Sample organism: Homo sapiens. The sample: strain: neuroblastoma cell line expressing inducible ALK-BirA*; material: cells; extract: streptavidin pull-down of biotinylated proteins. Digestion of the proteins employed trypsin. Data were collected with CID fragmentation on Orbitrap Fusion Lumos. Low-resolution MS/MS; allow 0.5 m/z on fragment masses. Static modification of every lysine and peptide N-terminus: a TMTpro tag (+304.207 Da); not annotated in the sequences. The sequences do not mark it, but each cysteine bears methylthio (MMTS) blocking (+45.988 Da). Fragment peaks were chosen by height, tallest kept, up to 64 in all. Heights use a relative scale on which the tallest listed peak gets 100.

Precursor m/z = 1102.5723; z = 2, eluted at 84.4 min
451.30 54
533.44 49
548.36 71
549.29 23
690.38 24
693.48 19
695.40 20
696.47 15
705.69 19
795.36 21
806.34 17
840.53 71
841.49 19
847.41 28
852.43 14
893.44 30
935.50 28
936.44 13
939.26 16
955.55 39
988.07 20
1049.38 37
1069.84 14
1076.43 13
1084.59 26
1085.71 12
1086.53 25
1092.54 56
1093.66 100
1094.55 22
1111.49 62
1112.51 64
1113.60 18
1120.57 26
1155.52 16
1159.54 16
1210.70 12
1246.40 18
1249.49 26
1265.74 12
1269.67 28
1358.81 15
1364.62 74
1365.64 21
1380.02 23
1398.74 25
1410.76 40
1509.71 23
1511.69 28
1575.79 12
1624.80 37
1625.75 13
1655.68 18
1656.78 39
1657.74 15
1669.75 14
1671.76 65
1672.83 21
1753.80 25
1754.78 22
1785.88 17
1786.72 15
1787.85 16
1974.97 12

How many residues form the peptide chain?
It contains 13 residues.

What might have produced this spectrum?
1. IDSWENAEDFLEK (prob. 0.99)

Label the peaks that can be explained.
451.30 -> y1+ | 533.44 -> b2+ | 693.48 -> y3+ | 806.34 -> b4+ | 840.53 -> y4+ | 841.49 -> y4+ isotope | 935.50 -> b5+ | 936.44 -> b5+ isotope | 955.55 -> y5+ | 1049.38 -> b6+ | 1084.59 -> y6+ | 1085.71 -> y6+ isotope | 1093.66 -> precursor-H2O++ | 1120.57 -> b7+ | 1155.52 -> y7+ | 1249.49 -> b8+ | 1269.67 -> y8+ | 1364.62 -> b9+ | 1365.64 -> b9+ isotope | 1398.74 -> y9+ | 1511.69 -> b10+ | 1624.80 -> b11+ | 1625.75 -> b11+ isotope | 1671.76 -> y11+ | 1672.83 -> y11+ isotope | 1753.80 -> b12+ | 1754.78 -> b12+ isotope